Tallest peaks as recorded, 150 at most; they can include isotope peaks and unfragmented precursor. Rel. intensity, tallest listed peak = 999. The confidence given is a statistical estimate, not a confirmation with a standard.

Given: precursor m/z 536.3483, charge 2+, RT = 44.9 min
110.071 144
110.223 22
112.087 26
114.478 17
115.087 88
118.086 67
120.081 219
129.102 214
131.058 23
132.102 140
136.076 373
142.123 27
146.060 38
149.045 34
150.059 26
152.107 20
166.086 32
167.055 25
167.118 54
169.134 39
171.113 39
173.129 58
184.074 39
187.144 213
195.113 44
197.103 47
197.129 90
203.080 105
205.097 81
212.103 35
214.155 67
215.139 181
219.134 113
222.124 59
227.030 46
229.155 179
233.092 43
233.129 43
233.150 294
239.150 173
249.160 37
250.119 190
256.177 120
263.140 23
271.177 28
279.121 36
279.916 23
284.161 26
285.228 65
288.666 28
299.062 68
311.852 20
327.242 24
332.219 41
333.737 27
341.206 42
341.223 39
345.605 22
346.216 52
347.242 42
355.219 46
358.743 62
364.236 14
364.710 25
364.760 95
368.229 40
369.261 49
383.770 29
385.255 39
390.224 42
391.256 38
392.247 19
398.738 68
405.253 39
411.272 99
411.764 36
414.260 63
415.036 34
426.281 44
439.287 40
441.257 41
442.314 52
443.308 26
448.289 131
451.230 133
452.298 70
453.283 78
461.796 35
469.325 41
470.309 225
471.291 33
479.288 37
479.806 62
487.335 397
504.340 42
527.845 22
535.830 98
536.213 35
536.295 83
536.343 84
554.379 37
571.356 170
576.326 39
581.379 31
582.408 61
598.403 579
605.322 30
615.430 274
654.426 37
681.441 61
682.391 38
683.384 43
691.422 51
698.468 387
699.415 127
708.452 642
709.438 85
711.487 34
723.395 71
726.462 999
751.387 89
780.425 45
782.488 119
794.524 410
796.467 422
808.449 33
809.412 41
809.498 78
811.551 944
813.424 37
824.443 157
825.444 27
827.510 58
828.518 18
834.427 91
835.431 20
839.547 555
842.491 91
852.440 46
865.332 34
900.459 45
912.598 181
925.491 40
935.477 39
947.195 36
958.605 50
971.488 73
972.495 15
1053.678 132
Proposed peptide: VRITKQLTL - 0.99
Mods: none | Mass error: +0.8 ppm | Share of listed intensity explained: 39% | Bonds covered: 7 of 8 | Protein: 3'-5' exoribonuclease HELZ2 (HELZ2, Q9BYK8) | Residues: 2748-2756 | Measured neutral mass: 1070.682 Da
Ions assigned:
112.09  imm(R-NH3)
132.10  y1+
215.14  y2-H2O+
233.15  y2+
239.15  b2-NH3+
256.18  b2+
355.22  b6-NH3++
369.26  b3+
411.27  b7-H2O++
411.76  b7-NH3++
442.31  a4+
452.30  b4-H2O+
453.28  b4-NH3+
461.80  b8-H2O++
470.31  b4+
471.29  int(ITKQ)
581.38  b5-NH3+
598.40  b5+
698.47  a6+
708.45  b6-H2O+
709.44  b6-NH3+
726.46  b6+
811.55  a7+
839.55  b7+

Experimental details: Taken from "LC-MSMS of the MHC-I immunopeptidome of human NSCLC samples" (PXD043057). Sample species: Homo sapiens. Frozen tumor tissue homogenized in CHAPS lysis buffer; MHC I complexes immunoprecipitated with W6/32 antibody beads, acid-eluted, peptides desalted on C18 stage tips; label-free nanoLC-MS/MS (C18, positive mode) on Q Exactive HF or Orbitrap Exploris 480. Protease: none.